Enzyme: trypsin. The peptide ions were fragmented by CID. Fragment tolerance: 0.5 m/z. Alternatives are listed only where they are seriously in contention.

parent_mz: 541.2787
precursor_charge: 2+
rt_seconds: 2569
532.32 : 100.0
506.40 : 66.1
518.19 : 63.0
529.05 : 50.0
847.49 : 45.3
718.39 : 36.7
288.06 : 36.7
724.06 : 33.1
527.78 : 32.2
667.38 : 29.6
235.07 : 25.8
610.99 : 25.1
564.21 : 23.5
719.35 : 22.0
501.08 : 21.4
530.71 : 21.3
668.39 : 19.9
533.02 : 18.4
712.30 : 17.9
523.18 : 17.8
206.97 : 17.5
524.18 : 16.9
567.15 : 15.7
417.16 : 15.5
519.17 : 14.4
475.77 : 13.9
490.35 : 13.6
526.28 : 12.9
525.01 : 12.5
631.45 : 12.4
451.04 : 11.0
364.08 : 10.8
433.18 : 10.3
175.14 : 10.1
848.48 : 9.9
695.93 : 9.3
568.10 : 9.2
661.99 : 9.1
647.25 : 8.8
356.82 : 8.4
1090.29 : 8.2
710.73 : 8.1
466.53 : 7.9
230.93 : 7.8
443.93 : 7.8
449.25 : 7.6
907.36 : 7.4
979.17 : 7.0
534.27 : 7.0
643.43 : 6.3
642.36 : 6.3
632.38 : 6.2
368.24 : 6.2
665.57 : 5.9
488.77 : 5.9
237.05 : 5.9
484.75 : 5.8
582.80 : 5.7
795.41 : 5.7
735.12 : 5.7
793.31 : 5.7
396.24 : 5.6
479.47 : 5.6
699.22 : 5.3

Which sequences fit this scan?
AYESLTELR, probability 99%

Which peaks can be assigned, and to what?
175.14	y1
206.97	a2
235.07	b2
288.06	y2
364.08	b3
417.16	y3
433.18	b4-18
451.04	b4
518.19	y4
519.17	y4 13C
532.32	precursor-18(2+)
564.21	b5
631.45	y5
632.38	y5 13C
647.25	b6-18
718.39	y6
719.35	y6 13C
847.49	y7
848.48	y7 13C
907.36	b8

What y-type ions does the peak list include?
y1, y2, y3, y4, y5, y6 and y7.

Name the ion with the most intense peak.
The ion precursor-18(2+) gives the peak at m/z 532.32; it corresponds to the whole peptide after loss of water.